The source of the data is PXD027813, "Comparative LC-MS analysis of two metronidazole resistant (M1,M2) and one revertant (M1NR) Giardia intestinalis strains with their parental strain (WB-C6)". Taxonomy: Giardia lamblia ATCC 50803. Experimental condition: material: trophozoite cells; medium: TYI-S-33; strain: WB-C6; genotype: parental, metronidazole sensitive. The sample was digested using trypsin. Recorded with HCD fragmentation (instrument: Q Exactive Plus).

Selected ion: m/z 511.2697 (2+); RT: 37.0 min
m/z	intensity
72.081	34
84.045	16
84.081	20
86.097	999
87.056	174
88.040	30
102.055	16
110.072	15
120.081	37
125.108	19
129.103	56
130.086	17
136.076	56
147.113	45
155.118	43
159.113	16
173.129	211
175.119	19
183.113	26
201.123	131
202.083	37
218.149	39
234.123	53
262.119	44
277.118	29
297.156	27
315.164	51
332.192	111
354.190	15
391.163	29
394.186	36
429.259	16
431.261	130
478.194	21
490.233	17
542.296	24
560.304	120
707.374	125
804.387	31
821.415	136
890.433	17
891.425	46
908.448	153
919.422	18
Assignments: 72.08 [Imm-V] | 84.05 [Imm-E-H2O] | 84.08 [Imm-K-NH3] | 86.10 [Imm-L/I] | 87.06 [Imm-N] | 102.06 [Imm-E] | 120.08 [Imm-F] | 129.10 [y1-H2O] | 130.09 [y1-NH3] | 147.11 [y1] | 173.13 [a2] | 183.11 [b2-H2O] | 201.12 [b2] | 202.08 [int(SN)] | 218.15 [y2] | 234.12 [int(NF-CO)] | 262.12 [int(NF)] | 277.12 [int(FE)] | 297.16 [b3-H2O] | 315.16 [b3] | 332.19 [y3] | 354.19 [y6^2] | 391.16 [int(NFE)] | 431.26 [y4] | 478.19 [int(SNFE)] | 490.23 [int(NFEV)] | 542.30 [y5-H2O] | 560.30 [y5] | 707.37 [y6] | 804.39 [b7] | 821.42 [y7] | 890.43 [y8-H2O] | 891.43 [y8-NH3] | 908.45 [y8]
Rank 1: LSNFEVNAK - confident
Taxon: Giardia intestinalis; Residues whose order the peaks leave open: none